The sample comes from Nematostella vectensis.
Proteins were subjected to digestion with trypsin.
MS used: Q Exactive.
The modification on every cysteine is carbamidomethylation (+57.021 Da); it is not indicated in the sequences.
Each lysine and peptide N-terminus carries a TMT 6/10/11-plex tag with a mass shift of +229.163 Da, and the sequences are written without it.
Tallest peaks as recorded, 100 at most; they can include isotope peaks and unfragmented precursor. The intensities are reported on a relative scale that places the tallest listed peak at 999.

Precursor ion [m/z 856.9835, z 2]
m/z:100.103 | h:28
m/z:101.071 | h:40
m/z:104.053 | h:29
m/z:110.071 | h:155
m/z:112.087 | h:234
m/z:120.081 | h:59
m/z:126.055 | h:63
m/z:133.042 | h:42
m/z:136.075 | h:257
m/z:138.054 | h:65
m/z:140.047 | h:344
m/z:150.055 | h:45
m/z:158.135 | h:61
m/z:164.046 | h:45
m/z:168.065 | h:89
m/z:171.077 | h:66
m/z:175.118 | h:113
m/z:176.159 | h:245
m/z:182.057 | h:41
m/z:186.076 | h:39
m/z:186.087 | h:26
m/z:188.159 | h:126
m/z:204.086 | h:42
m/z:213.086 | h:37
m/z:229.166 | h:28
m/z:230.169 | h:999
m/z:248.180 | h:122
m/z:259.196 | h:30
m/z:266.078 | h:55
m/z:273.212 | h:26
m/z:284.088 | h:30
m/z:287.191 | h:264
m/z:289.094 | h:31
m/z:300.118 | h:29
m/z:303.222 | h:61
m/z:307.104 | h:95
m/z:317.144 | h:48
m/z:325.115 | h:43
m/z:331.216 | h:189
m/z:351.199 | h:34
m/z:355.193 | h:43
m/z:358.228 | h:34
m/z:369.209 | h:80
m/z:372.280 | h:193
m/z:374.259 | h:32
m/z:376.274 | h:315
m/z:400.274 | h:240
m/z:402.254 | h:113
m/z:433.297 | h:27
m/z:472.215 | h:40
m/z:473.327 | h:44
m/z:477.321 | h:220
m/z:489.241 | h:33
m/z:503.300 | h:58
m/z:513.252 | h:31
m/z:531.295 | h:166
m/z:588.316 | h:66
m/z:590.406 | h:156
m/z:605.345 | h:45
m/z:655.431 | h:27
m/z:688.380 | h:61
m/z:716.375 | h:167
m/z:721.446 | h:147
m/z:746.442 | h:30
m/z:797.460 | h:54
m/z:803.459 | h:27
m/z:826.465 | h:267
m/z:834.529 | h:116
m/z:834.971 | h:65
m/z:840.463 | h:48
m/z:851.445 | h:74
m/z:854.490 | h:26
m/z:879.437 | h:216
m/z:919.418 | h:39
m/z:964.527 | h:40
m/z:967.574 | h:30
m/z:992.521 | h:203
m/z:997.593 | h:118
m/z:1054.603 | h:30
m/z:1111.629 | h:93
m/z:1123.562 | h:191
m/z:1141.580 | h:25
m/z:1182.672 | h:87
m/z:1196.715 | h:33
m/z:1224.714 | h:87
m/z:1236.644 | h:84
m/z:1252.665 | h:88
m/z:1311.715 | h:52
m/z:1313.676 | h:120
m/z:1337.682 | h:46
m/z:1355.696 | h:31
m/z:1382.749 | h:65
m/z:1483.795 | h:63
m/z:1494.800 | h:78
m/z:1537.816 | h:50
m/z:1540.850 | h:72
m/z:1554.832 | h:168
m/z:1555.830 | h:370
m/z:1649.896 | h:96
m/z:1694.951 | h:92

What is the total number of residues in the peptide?
Its length is 11 residues.

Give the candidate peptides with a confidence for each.
TAEGQYLMLTK
Chance of being right: 99%

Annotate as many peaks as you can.
230.169 is cleaved tag | 376.274 is y1 | 136.075 is imm(Y) | 477.321 is y2 | 879.437 is b6 | 992.521 is b7 | 1123.562 is b8 | 331.216 is b1 | 716.375 is b5 | 531.295 is b3 | 590.406 is y3 | 721.446 is y4 | 997.593 is y6 | 834.529 is y5 | 402.254 is b2 | 1182.672 is y8 | 1236.644 is b9 | 851.445 is a6 | 588.316 is b4 | 1382.749 is y10 | 688.380 is a5 | 303.222 is a1 | 503.300 is a3 | 1311.715 is y9 | 1337.682 is b10 | 101.071 is imm(Q) | 964.527 is a7 | 374.259 is a2 | 104.053 is imm(M)

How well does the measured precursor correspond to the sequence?
Referenced to the computed m/z of 856.9865, the error is -3.5 ppm.

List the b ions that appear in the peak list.
b1, b2, b3, b4, b5, b6, b7, b8, b9 and b10.